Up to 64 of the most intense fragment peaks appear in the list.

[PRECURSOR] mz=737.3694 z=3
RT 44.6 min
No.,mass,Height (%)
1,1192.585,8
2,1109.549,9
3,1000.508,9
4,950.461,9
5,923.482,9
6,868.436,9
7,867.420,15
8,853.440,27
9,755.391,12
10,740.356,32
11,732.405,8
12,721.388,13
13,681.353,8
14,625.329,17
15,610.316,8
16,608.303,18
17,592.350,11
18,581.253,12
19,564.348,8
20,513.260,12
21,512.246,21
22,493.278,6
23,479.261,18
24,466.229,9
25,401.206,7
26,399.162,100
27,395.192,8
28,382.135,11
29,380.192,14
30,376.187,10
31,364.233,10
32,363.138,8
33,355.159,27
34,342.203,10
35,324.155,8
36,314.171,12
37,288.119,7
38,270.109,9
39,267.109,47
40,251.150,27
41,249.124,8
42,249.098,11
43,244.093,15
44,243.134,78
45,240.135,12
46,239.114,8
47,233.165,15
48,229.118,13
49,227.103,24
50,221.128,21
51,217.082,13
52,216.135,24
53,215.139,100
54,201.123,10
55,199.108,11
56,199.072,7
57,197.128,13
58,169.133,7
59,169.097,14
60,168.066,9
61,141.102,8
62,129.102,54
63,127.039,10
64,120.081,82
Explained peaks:
y3 +HEN 399.162
y4 +L 512.246
y5 +L 625.329
y6 +D 740.356
y7 +L 853.440
y8 +F 1000.508
b2 +LE 243.134
b3 +A 314.171
b4 +S 401.206
b7 +KPE 755.391
b9 +PA 923.482
b11 +AD 1109.549
y2-H2O 244.093
y3-NH3 382.135
y5-NH3 608.303
b12-H2O 1192.585
a2 215.139
int. PA-CO 141.102
int. PA 169.097
int. DT-H2O 199.072
int. PE-CO 199.108
int. LD-CO 201.123
int. SK 216.135
int. DT 217.082
int. TF-CO 221.128
int. PE 227.103
int. LD 229.118
int. HE-CO 239.114
int. PAA 240.135
int. HE-H2O 249.098
int. TF 249.124
int. LH 251.150
int. HE 267.109
int. EAS-H2O 270.109
int. EAS 288.119
int. PEP 324.155
int. LDL 342.203
int. PAAD 355.159
int. LLH 364.233
int. FLD 376.187
int. LHE 380.192
int. PEPA 395.192
int. PEPAA 466.229
int. DLLH 479.261
int. LLHE 493.278
int. PEPAAD 581.253
imm F 120.081
Assignment: LEASKPEPAADTFLDLLHEN (99%)
Calculated monoisotopic mass: 2209.0903 Da
Share of listed intensity explained: 82%
Bonds covered: 12 of 19
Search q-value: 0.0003
Protein match: 60S ribosomal protein (AA0117_g3753, A0A177DWF9)
Observed mass: 2209.086 Da

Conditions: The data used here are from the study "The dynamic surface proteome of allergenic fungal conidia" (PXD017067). Sample details: organism: Alternaria alternata; material: resting conidia. Protease: trypsin. Note that the instrument was Q Exactive.